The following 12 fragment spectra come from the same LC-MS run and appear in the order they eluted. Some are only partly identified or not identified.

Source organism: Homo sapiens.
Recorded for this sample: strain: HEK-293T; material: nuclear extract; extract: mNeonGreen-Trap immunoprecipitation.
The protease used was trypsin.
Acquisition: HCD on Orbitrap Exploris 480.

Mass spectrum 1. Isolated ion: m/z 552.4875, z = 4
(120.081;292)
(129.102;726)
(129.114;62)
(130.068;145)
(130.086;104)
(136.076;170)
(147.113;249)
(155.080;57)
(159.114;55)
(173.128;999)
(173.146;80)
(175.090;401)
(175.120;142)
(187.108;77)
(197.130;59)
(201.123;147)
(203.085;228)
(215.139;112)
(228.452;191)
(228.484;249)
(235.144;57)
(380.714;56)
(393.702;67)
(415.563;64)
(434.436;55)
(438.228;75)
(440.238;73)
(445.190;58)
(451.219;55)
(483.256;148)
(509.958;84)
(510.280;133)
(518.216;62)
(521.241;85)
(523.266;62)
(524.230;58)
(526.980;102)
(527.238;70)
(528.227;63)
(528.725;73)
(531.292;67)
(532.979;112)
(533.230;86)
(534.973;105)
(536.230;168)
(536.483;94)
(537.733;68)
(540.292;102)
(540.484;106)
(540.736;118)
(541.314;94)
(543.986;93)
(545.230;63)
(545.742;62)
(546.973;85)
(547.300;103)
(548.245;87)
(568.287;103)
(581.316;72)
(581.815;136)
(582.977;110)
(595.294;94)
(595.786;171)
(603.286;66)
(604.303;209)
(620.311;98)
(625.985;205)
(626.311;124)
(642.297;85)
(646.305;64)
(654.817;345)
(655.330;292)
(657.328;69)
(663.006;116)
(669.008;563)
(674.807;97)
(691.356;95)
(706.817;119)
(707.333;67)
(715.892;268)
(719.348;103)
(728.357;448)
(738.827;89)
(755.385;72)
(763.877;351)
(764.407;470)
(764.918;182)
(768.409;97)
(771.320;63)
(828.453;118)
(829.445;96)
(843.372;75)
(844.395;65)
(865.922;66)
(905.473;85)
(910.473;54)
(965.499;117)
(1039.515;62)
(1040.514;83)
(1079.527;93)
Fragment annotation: nothing assigned
Sequence: no confident match
Some peaks fit a peptide that may have been co-isolated: MAFTQSSHLSQHQR, 3+, precursor 553.27. Ions: y1 (175.120), b2 (203.085), y3 (440.238), y5 (655.330), y6 (768.409), y7 (905.473), y9 (1079.527)

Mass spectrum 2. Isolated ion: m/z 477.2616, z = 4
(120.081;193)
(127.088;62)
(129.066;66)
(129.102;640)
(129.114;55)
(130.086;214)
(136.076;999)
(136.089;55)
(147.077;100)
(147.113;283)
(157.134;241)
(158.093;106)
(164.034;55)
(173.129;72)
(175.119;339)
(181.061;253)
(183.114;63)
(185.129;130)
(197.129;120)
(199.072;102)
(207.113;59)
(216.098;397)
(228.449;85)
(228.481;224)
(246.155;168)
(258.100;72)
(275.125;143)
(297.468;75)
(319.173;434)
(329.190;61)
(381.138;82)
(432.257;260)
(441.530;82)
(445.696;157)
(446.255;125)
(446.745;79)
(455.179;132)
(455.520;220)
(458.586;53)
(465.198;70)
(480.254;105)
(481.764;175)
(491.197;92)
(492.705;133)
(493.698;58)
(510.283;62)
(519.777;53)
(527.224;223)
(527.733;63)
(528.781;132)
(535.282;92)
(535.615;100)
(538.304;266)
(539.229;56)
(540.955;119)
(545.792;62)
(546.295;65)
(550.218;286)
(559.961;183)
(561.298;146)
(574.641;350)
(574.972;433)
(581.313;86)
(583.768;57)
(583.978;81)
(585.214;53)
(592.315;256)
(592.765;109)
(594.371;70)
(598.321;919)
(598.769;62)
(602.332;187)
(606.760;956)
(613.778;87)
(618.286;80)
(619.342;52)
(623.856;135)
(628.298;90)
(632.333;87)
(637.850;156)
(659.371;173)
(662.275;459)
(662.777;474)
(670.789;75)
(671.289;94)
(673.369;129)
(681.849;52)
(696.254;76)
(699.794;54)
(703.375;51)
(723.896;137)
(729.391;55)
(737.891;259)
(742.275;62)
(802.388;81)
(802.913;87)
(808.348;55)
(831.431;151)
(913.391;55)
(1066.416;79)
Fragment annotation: Imm-R (129.114), a2 (157.134), y1-NH3 (158.093), y1 (175.119), b2 (185.129), y3 (319.173), y4 (432.257), b10++ (538.304), y15+++ (540.955), y5 (561.298), y16+++ (574.641), y16+++ isotope (574.972), y17+++ (598.321), b11++ (602.332), y6 (632.333), b12++ (637.850), b13++ (673.369), y7 (703.375), b14++ (737.891), y8 (831.431)
Sequence: LATPPRRAPDQAAEIGSR
Match confidence: 0.99

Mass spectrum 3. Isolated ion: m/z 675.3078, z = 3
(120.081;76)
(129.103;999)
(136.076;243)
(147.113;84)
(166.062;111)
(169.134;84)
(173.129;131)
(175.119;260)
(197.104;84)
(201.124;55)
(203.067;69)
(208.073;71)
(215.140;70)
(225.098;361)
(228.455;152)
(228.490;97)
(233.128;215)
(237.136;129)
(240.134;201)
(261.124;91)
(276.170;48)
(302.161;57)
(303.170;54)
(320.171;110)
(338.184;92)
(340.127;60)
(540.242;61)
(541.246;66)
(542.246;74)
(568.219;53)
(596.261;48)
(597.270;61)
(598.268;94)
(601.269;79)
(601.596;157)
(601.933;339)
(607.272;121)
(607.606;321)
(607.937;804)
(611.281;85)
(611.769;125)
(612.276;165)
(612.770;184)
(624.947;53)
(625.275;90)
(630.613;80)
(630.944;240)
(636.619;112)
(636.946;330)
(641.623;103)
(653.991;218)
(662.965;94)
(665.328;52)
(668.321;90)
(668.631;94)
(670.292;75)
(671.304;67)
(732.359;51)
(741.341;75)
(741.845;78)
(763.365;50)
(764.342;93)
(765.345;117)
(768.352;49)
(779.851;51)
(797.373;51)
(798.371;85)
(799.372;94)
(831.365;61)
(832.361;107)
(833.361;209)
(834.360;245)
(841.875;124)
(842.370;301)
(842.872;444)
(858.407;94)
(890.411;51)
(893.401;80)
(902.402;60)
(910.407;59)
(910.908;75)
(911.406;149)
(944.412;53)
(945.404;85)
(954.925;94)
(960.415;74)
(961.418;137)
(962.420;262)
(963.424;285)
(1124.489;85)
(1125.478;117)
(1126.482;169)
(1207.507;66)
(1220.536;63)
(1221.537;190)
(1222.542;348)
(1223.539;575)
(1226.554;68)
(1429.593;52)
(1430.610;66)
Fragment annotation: Imm-F (120.081), y1 (175.119), y8-H2O++ (540.242), b5 (598.268), y5 (765.345), b7 (798.371), b14++ (832.361), y6 (893.401), y9 (1226.554)
Sequence: HTMDLTVEGFQSWMWR
Match confidence: 0.25
Competing matches: none of these (confidence 0.75)

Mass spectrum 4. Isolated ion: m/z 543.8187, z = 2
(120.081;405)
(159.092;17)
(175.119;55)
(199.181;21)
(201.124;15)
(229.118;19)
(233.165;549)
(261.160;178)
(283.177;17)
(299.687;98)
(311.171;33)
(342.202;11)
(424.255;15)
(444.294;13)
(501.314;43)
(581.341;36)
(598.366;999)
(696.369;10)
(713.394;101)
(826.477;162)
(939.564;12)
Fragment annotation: nothing assigned
Sequence: no reliable match

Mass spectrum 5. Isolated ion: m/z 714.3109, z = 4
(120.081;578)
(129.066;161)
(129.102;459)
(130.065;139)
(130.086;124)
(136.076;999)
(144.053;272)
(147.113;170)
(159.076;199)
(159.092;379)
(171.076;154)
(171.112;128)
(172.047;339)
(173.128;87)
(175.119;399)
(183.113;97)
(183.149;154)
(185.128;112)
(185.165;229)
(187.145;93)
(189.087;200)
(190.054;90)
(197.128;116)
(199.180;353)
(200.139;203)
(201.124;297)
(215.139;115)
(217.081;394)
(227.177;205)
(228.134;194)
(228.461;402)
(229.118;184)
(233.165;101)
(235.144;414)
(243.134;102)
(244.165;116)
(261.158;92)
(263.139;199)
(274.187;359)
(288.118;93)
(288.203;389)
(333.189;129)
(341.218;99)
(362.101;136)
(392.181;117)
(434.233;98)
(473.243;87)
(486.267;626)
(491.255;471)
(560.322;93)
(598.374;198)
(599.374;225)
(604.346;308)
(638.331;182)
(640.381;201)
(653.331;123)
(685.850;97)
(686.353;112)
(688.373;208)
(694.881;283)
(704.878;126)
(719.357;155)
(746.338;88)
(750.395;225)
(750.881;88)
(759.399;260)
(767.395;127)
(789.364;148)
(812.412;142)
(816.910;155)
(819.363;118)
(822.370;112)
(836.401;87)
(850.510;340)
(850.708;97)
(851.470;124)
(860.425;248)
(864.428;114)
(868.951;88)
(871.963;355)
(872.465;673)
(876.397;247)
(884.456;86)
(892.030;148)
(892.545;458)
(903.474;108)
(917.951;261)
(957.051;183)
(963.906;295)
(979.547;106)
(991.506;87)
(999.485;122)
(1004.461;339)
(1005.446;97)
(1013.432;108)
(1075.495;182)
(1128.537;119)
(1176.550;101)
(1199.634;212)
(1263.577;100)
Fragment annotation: nothing assigned
Sequence: not identified

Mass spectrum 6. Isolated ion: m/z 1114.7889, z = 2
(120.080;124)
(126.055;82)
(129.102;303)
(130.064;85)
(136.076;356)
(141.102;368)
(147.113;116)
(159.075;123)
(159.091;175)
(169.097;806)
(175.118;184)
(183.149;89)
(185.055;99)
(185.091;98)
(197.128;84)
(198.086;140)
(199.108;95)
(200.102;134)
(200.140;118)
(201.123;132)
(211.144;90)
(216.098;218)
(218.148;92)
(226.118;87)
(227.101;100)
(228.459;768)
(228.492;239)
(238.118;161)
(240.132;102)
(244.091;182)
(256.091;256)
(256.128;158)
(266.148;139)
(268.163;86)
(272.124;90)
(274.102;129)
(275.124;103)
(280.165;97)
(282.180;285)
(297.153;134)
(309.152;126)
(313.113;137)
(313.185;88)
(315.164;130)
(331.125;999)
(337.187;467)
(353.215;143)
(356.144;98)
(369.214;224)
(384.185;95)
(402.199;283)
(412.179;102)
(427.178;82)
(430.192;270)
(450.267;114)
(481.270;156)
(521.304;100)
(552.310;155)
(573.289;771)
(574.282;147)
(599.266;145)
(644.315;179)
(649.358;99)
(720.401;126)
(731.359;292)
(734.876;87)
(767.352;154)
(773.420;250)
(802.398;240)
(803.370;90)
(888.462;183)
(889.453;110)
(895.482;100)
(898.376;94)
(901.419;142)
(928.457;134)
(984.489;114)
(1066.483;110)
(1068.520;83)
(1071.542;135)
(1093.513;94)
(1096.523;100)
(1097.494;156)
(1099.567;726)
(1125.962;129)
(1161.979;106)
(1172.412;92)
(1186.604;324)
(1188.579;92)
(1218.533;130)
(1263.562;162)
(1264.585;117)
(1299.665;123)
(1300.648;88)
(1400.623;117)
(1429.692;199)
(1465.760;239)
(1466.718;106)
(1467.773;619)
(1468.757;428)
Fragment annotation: nothing assigned
Sequence: no peptide assigned

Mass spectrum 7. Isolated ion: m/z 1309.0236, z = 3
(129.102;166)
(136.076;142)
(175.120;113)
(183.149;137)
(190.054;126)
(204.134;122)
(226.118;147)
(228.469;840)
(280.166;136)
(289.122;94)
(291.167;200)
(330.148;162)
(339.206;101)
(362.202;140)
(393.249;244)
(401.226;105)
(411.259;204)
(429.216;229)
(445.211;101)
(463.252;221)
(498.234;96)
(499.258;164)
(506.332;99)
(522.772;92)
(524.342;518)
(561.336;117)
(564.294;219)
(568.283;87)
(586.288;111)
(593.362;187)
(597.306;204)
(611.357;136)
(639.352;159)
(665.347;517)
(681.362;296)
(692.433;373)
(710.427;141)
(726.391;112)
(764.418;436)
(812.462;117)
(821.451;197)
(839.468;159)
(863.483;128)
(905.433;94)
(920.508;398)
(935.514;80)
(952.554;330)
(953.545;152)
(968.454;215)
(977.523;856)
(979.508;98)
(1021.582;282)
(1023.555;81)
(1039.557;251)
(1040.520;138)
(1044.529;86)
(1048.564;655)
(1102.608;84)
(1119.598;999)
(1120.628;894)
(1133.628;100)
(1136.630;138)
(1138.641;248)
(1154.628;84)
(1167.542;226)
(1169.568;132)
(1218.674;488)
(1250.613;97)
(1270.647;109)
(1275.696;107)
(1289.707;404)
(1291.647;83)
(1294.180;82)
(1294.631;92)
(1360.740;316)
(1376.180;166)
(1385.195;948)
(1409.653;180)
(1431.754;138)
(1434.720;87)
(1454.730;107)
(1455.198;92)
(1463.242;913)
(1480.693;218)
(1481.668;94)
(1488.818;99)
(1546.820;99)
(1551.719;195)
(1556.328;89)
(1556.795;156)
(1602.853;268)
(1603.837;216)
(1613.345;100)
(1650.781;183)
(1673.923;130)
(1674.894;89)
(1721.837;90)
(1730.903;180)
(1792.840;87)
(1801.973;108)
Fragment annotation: nothing assigned
Sequence: no peptide assigned

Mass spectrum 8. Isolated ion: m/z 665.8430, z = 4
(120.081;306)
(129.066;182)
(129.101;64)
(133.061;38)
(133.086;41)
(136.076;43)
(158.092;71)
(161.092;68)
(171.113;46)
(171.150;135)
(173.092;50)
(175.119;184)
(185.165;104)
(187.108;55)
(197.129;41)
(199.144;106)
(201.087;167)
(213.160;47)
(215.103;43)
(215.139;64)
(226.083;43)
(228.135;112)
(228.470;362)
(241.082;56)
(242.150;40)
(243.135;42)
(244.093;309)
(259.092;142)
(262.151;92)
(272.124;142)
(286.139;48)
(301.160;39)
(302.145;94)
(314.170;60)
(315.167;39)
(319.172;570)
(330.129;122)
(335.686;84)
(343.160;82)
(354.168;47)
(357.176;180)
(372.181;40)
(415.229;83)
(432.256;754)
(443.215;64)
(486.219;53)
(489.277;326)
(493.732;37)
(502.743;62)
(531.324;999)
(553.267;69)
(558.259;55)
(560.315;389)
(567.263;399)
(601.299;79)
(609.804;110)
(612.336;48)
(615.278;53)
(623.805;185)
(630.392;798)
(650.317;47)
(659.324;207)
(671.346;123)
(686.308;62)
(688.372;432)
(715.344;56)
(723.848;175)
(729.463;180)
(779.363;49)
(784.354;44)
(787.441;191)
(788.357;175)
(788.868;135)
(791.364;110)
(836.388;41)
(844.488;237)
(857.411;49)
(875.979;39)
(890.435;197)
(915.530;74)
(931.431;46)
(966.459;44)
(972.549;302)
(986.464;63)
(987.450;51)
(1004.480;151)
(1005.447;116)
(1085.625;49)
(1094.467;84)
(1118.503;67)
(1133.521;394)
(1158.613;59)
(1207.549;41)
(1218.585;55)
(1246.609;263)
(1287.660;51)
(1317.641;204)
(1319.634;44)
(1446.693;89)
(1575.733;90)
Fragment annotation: nothing assigned
Sequence: unknown

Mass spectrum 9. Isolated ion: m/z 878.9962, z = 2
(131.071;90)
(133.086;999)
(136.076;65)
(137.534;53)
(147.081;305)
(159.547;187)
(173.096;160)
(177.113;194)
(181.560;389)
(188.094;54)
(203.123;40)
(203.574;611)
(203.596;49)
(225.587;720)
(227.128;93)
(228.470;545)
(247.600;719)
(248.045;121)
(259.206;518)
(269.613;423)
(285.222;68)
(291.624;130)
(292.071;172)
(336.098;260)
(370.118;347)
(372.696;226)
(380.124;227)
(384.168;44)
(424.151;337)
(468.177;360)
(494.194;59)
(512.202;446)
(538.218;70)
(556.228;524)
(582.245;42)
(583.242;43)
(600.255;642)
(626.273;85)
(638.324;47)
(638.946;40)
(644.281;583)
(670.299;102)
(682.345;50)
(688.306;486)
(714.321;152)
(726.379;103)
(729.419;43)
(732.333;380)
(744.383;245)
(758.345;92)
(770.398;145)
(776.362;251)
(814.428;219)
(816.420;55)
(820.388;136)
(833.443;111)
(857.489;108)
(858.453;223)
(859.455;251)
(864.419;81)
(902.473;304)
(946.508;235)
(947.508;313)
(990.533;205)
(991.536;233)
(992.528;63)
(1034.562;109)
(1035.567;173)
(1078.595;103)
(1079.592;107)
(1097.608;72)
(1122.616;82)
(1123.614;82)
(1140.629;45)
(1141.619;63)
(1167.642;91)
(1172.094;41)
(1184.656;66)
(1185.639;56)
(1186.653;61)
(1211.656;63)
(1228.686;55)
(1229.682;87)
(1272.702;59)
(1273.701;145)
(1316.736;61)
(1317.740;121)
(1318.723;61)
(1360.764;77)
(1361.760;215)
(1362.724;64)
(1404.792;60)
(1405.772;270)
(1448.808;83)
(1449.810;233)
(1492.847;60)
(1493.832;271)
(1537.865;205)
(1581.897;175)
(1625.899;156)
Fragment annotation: nothing assigned
Sequence: none found

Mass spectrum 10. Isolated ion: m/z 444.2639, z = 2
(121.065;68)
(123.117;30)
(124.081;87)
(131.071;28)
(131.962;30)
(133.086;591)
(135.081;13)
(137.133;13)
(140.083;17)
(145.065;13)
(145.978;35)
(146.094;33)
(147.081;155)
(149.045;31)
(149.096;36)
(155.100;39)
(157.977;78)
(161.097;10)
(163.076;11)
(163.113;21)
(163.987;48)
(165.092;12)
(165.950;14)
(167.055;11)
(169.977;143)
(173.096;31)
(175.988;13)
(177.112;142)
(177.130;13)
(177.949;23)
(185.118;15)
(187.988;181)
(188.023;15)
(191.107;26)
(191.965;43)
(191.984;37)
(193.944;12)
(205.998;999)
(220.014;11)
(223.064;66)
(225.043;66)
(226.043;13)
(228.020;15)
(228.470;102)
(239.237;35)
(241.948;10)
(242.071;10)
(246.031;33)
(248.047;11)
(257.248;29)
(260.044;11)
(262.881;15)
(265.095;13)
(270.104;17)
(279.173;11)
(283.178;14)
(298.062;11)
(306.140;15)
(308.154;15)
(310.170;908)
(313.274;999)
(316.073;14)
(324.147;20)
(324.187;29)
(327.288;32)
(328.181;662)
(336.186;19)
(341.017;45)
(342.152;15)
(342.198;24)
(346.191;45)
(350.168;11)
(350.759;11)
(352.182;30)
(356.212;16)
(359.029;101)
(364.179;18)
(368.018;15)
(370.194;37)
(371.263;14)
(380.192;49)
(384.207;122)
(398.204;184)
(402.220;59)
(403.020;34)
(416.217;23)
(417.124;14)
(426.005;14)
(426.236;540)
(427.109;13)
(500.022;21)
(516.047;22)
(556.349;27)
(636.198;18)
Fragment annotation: nothing assigned
Sequence: unidentified

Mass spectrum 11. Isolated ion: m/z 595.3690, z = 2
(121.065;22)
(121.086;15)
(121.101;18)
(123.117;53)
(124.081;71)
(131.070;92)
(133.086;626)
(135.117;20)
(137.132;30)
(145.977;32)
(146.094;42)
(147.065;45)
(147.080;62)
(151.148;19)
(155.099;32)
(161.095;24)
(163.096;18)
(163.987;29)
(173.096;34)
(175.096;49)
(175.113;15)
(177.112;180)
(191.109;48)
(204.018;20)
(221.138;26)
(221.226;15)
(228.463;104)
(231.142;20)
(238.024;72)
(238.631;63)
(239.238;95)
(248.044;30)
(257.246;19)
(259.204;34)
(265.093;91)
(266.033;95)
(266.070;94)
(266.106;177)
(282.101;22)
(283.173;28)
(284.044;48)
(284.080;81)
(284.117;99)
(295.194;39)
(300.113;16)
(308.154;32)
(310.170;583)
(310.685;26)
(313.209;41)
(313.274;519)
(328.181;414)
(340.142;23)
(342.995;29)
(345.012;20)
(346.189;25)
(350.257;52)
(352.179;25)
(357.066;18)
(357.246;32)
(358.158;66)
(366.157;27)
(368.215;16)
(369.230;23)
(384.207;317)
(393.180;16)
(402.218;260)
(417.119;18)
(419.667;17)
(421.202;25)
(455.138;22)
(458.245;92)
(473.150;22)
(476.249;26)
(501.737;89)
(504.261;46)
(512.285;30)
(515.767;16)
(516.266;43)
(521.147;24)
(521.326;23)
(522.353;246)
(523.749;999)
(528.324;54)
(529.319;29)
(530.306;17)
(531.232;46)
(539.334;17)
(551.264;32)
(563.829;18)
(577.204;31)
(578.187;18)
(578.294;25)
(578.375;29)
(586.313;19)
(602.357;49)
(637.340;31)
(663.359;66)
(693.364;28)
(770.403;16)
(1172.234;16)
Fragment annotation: nothing assigned
Sequence: no reliable match

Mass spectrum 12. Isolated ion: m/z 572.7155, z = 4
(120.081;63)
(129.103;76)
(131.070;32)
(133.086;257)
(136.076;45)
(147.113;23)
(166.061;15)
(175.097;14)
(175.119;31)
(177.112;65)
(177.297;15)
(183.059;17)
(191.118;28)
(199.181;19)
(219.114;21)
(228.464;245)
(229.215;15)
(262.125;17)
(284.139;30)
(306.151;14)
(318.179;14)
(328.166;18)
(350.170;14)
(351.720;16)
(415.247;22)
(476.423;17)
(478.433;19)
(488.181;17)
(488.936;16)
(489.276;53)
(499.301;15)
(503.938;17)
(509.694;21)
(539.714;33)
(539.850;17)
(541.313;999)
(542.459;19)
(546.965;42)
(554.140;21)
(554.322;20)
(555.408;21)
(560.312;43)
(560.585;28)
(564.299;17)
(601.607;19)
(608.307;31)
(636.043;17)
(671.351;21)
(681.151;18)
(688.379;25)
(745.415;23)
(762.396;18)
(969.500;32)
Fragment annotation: nothing assigned
Sequence: no confident match